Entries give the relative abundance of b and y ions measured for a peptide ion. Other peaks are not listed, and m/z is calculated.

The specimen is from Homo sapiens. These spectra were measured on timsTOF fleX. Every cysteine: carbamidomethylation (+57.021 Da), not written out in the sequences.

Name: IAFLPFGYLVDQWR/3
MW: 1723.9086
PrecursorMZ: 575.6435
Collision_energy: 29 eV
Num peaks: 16
332.197 60 b3
361.198 53 y2
445.281 53 b4
489.257 65 y3
490.253 56 y7++
542.334 41 b5
604.284 100 y4
640.825 84 y10++
689.402 34 b6
703.352 93 y5
746.424 62 b7
816.436 62 y6
909.487 43 b8
979.500 36 y7
1022.571 43 b9
1036.521 66 y8

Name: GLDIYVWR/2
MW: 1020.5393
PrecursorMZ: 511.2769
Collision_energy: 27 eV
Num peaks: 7
286.140 83 b3
361.198 76 y2
460.267 59 y3
623.330 99 y4
736.414 52 y5
851.441 100 y6
964.525 13 y7

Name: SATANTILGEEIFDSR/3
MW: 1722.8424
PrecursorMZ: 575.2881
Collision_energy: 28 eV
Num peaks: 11
260.124 81 b3
262.151 100 y2
524.246 52 y4
533.264 76 y9++
546.252 66 b6
637.330 54 y5
659.336 55 b7
766.373 84 y6
895.416 92 y7
952.437 72 y8
958.484 48 b10

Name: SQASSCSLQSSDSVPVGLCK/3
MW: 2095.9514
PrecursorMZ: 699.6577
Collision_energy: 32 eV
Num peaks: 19
287.135 18 b3
307.143 25 y2
337.189 58 y6++
374.167 22 b4
477.249 28 y4
576.317 30 y5
621.230 14 b6
638.814 26 y12++
673.370 100 y6
708.262 15 b7
772.439 61 y7
821.346 8 b8
859.471 54 y8
949.404 23 b9
974.498 21 y9
1036.436 8 b10
1061.530 37 y10
1148.562 41 y11
1276.620 19 y12

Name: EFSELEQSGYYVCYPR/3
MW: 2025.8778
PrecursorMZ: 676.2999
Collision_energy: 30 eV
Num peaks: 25
272.172 37 y2
277.118 41 b2
429.202 22 y6++
435.235 41 y3
493.193 25 b4
510.734 45 y7++
539.245 34 y8++
582.761 44 y9++
595.266 48 y4
606.277 38 b5
646.790 43 y10++
694.334 67 y5
711.311 38 y11++
735.320 70 b6
857.397 100 y6
863.378 24 b7
950.410 24 b8
1007.432 33 b9
1020.461 17 y7
1077.482 5 y8
1164.514 32 y9
1170.495 28 b10
1292.573 23 y10
1333.558 25 b11
1534.699 6 y12

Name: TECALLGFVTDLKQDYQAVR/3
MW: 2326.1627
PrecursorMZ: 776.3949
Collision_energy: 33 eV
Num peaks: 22
231.098 54 b2
391.128 37 b3
462.165 52 b4
473.283 23 y4
504.267 87 y8++
575.249 60 b5
636.346 20 y5
668.846 38 y11++
688.333 40 b6
718.381 41 y12++
745.355 62 b7
751.373 32 y6
791.915 13 y13++
820.426 100 y14++
876.968 83 y15++
879.432 37 y7
892.423 71 b8
933.510 52 y16++
969.028 30 y17++
1027.499 55 b18++
1049.043 88 y18++
1207.566 48 b11

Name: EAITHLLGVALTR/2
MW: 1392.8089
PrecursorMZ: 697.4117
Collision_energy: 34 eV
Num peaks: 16
314.171 71 b3
389.251 35 y3
415.219 51 b4
460.288 34 y4
552.278 34 b5
616.378 81 y6
665.362 67 b6
729.462 100 y7
778.446 35 b7
842.546 98 y8
934.536 39 b9
979.605 72 y9
1005.573 23 b10
1080.652 42 y10
1118.657 23 b11
1193.736 25 y11

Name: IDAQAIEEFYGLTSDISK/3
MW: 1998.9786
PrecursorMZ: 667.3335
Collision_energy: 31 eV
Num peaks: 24
229.118 87 b2
234.145 39 y2
382.213 47 y7++
428.214 14 b4
462.256 40 y4
492.256 49 y9++
499.251 35 b5
549.288 65 y5
612.335 45 b6
630.311 32 y11++
650.336 40 y6
741.378 31 b7
751.375 8 y13++
763.420 39 y7
820.441 100 y8
850.923 42 y15++
870.420 47 b8
886.441 53 y16++
943.955 36 y17++
983.504 22 y9
1017.489 97 b9
1130.573 21 y10
1237.573 61 b11
1259.615 40 y11